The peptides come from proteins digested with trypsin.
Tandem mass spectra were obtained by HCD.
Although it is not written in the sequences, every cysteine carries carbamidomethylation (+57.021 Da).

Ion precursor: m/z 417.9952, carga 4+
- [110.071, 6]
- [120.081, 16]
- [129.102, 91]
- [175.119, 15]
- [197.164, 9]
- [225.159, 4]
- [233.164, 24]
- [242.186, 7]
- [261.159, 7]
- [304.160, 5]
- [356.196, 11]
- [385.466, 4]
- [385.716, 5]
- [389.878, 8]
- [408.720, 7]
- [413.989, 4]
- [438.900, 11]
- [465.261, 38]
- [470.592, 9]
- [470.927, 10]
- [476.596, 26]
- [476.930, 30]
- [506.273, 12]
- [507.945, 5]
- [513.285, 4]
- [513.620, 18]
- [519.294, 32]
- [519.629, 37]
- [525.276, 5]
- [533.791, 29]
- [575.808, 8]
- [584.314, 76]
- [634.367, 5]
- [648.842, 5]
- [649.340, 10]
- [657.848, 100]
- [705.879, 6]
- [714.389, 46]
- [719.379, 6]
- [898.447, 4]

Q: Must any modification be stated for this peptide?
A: Nope.

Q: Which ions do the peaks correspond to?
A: y(10)(2+) at 657.85, y(9)(2+) at 584.31, y(11)(2+) at 714.39, y(7)(2+) at 465.26, y(12)(3+) M+1 at 519.63, y(12)(3+) at 519.29, y(11)(3+) M+1 at 476.93, y(8)(2+) at 533.79, y(11)(3+) at 476.60, internal LF-CO at 233.16, Imm-F at 120.08, y(1) at 175.12, y(8)(3+) at 356.20, y(10)(3+) at 438.90, y(10)-NH3(2+) at 649.34, y(9)(3+) at 389.88, y(6)(2+) at 408.72, b(2) at 242.19, internal LF at 261.16, y(11)-NH3(2+) at 705.88, Imm-H at 110.07, y(10)-H2O(2+) at 648.84, y(8)-NH3(2+) at 525.28, y(2) at 304.16, b(2)-NH3 at 225.16

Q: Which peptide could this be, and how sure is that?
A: LKLFTHLRQDLER
Assignment confidence: 99%